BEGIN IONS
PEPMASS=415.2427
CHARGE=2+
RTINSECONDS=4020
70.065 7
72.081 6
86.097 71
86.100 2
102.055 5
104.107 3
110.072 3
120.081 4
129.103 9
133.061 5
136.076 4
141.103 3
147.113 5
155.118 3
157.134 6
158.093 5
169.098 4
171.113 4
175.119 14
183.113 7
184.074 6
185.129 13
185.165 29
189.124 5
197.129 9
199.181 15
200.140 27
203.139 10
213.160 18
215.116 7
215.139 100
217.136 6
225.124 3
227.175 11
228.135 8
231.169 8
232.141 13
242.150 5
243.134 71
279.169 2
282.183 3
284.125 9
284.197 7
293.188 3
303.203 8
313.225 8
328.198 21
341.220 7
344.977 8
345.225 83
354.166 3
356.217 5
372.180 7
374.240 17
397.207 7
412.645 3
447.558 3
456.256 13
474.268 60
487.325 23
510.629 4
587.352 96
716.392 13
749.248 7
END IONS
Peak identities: y1 +R 175.119, y2 +G 232.141, y3 +L 345.225, y4 +E 474.268, y5 +L 587.352, y6 +E 716.392, b2 +LE 243.134, b3 +L 356.217, y1-NH3 158.093, y2-NH3 215.116, y3-NH3 328.198, y4-H2O 456.256, b2-H2O 225.124, a2 215.139, internal-LG 171.113, internal-ELE-H2O 354.166, internal-ELE 372.180, imm L/I 86.097, imm E 102.055
Sequences that fit:
1. LELELGR	99%
Modifications: none
Calculated mass: 828.4705 Da
Precursor mass error: +0.4 ppm
Intensity explained: 62%
Backbone bonds with an ion: 6 of 6
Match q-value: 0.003
Protein: Plectin (Plec, Q9QXS1)
Neutral mass: 828.471 Da

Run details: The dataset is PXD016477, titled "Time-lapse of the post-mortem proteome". Organism: Mus musculus. This study follows the proteome of the mouse mandible (dentary) through post-mortem time to see which cellular pathways persist or change after death. Dentaries from adult male mice kept at 21 °C after death were collected at 1, 3, 6, 24, 96, 168 and 720 h post-mortem, with three or four dentaries per time point, and compared by label-free spectral counting. The sample: strain: CBB6F1; material: mandible (dentary); genotype: wild type; treatment: post-mortem at 21 °C; time: 24 h post-mortem. Peptides were generated by digestion with trypsin. These spectra were measured on Q Exactive.